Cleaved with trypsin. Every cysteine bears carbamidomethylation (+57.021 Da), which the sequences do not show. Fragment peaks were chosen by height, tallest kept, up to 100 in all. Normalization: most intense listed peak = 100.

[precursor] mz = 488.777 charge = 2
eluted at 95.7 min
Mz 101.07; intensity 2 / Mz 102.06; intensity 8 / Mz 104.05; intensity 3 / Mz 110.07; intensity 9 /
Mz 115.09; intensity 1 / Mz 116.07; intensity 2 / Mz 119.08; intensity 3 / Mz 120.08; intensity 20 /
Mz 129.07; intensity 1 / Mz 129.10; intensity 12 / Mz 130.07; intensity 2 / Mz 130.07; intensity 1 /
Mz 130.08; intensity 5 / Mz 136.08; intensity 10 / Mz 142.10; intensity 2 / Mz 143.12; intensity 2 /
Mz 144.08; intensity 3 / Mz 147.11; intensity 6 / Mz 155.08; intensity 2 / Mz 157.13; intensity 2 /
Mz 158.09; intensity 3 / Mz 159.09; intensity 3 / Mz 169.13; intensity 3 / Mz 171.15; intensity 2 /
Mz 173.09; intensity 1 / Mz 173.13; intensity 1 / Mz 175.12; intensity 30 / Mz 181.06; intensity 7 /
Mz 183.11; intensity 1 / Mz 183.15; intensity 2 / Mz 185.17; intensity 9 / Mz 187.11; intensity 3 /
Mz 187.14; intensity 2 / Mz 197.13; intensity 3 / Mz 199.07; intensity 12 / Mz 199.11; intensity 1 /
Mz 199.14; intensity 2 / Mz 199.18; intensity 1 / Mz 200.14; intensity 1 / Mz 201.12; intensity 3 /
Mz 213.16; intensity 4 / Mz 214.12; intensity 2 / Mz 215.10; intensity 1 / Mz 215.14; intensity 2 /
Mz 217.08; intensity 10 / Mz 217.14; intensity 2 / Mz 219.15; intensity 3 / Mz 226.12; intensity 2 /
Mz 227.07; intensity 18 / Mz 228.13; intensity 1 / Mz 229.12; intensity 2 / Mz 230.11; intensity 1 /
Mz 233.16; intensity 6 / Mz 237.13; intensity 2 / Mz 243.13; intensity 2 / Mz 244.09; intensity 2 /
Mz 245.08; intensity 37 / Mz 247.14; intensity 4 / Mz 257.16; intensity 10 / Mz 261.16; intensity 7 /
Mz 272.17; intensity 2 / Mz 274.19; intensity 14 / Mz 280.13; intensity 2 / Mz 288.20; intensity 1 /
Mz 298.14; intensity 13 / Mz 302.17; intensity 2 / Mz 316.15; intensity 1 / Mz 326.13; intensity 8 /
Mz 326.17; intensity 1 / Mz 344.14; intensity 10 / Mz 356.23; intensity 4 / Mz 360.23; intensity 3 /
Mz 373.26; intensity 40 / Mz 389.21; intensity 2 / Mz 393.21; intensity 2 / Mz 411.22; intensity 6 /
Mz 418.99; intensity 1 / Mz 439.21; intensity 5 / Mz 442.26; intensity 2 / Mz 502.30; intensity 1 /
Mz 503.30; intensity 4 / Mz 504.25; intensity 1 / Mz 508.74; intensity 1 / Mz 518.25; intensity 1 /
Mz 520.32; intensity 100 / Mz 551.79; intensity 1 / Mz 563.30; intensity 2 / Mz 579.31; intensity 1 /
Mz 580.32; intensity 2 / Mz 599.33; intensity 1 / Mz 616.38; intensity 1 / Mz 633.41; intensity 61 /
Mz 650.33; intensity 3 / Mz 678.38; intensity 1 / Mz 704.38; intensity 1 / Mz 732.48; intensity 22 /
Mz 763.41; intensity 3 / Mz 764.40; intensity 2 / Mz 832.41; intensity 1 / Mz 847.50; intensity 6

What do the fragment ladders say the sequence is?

Precursor: m/z 488.777; charge: 2+; neutral mass: 975.539 Da.

y ions in order from the C-terminus, measured from water plus a proton (19.018):
y1 175.12: +156.10 = R
y2 274.19: +99.07 = V
y3 373.26: +99.07 = V
y4 520.32: +147.06 = F
y5 633.41: +113.09 = L/I
y6 732.48: +99.07 = V
y7 847.50: +115.02 = D
Delta mass, final y ion to intact peptide (MH+): 129.05 = E

From a start of one proton (1.007), the b ions read from the N-terminal end:
b2 245.08: +244.07 = maybe D + E, or M(+15.99) + P; order not shown
b3 344.14: +99.06 = V

The assignment is EDVLFVVR, and calculation gives its mass as 975.539 Da. These steps cannot tell L from I.

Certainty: confident
Annotated peaks: a1+ at 102.06, imm(F) at 120.08, y1-NH3+ at 158.09, int VV-CO at 171.15, y1+ at 175.12, int VL-CO at 185.17, int DV-CO at 187.11, int VV at 199.14, int VL at 213.16, int DV at 215.10, a2+ at 217.08, int FV-CO at 219.15, b2-H2O+ at 227.07, int LF-CO at 233.16, b2+ at 245.08, int FV at 247.14, y2-NH3+ at 257.16, int LF at 261.16, y2+ at 274.19, a3+ at 316.15, b3-H2O+ at 326.13, b3+ at 344.14, y3-NH3+ at 356.23, int VLF at 360.23, y3+ at 373.26, b4-H2O+ at 439.21, y4-NH3+ at 503.30, y4+ at 520.32, y5-NH3+ at 616.38, y5+ at 633.41, y6+ at 732.48, y7+ at 847.50